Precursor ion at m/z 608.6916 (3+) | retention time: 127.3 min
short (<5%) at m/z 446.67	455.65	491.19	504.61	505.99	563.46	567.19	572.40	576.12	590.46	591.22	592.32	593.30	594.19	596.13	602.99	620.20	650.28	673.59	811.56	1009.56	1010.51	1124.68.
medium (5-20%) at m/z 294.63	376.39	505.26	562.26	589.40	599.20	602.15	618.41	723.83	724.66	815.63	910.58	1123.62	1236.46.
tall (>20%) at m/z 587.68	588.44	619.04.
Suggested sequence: [+229.1629]-LYGFTVVNIPDK[+229.1629] (99%)
Theoretical neutral mass: 1823.0599 Da; Explained intensity: 68%; Bonds covered: 7 of 11; Source protein: Speriolin-like protein (LOC115567659, A0A671UZT0); Location: 149-160; Order not shown by the fragments: L1-T5
Assigned peaks:
- 294.63: y3^2
- 376.39: y1
- 491.19: y2
- 505.26: b7^2
- 562.26: b8^2
- 588.44: y3
- 589.40: y3 isotope
- 619.04: b9^2
- 811.56: b5
- 815.63: y5
- 910.58: b6
- 1009.56: b7
- 1010.51: b7 isotope
- 1123.62: b8
- 1124.68: b8 isotope

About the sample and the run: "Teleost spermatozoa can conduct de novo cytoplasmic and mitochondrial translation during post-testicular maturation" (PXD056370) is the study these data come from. Origin (species): Sparus aurata. Proteins were proteolysed with trypsin. The method of fragmentation was CID. The fragment scans are low resolution (about ±0.5 m/z).